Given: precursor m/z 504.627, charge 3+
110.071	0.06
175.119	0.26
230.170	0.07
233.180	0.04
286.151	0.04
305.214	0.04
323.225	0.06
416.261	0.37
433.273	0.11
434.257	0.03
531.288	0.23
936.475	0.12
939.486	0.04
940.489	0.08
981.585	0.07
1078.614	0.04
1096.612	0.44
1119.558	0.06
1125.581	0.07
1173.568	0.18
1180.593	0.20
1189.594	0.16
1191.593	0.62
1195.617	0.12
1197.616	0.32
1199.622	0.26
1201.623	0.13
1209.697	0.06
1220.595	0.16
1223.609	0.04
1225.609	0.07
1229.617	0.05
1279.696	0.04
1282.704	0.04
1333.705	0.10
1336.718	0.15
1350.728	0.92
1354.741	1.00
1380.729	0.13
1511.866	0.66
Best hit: (tmtpro)-EK(tmtpro)DDIQR
Estimated probability: 0.98
Modifications: a TMTpro tag on the N-terminus and a TMTpro tag on K2
Bonds covered: 5 of 6
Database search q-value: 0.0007
Measured neutral mass: 1510.859 Da
Assignments: 175.119: y1, 286.151: y2-NH3, 305.214: cleaved tag, 416.261: y3, 434.257: b1, 531.288: y4, 981.585: b3, 1078.614: y6, 1096.612: b4, 1209.697: b5, 1511.866: p

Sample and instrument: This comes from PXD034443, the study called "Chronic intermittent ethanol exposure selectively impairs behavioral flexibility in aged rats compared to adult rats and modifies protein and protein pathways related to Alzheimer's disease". Sample organism: Rattus norvegicus. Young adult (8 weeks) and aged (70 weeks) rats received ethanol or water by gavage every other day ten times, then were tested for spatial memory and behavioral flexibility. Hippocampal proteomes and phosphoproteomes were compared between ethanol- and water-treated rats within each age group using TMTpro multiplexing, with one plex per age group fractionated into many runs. Peptides were produced with trypsin as the protease. MS/MS acquired on Q Exactive HF.